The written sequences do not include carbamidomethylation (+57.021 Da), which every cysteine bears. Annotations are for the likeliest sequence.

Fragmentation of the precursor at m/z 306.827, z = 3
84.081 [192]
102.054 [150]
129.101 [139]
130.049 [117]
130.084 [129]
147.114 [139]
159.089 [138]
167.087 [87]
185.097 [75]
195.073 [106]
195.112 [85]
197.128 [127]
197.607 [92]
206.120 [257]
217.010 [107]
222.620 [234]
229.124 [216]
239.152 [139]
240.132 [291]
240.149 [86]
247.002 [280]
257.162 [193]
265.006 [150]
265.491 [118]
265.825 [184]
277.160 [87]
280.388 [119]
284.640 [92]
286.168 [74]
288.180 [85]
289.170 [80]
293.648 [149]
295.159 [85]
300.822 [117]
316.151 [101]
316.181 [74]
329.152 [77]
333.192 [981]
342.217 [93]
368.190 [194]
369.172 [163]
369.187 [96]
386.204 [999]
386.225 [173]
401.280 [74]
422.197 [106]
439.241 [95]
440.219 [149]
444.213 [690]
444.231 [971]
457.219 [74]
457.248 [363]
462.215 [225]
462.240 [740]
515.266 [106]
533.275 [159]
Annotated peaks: {"84.08": "K-NH3 immonium", "129.10": "y1-H2O", "130.08": "y1-NH3", "147.11": "y1", "159.09": "W immonium", "185.10": "b3-NH3++", "222.62": "y3-H2O++", "229.12": "b4++", "239.15": "b2-H2O", "240.13": "b2-NH3", "257.16": "b2", "284.64": "b5-H2O++", "293.65": "b5++", "300.82": "precursor-H2O+++", "333.19": "y2", "368.19": "b3-H2O", "369.17": "b3-NH3", "386.20": "b3", "439.24": "b4-H2O", "440.22": "b4-NH3", "444.23": "y3-H2O", "457.25": "b4", "462.24": "y3", "515.27": "y4-H2O", "533.28": "y4"}
Shortlist:
#1 KQEAEWK (firm)
Monoisotopic mass: 917.4607 Da
Source protein: Clathrin light chain A (CLTA, P09496)
Location: 130-136
Protein's organism: Homo sapiens

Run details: Sample from Homo sapiens. The digest was prepared with trypsin. The mass spectrometer was TripleTOF 5600.